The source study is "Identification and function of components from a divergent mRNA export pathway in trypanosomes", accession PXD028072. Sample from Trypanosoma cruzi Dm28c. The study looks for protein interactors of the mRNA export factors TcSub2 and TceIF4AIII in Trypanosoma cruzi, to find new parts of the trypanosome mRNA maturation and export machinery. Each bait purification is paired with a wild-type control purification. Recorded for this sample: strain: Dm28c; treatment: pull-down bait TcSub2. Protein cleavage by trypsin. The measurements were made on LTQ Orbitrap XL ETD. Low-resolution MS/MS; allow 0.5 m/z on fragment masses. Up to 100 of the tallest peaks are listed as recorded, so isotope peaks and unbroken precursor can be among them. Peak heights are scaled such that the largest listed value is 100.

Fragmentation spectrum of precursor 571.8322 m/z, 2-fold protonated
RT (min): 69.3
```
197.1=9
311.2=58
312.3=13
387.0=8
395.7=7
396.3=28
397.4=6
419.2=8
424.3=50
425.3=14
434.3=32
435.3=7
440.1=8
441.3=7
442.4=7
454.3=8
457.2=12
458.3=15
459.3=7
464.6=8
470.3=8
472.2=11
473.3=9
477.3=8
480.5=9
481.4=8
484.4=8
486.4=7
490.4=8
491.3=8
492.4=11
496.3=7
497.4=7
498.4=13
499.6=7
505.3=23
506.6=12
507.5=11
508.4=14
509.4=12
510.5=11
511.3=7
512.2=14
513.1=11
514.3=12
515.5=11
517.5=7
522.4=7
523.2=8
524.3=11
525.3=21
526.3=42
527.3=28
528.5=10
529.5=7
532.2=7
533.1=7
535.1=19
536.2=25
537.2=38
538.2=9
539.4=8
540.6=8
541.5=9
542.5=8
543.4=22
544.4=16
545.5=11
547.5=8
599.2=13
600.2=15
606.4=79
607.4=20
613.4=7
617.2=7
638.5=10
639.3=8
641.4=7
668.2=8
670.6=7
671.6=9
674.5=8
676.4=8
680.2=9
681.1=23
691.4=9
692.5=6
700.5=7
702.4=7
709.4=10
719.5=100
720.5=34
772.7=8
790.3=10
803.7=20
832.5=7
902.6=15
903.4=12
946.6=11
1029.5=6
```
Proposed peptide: not identified
Observed mass: 1141.650 Da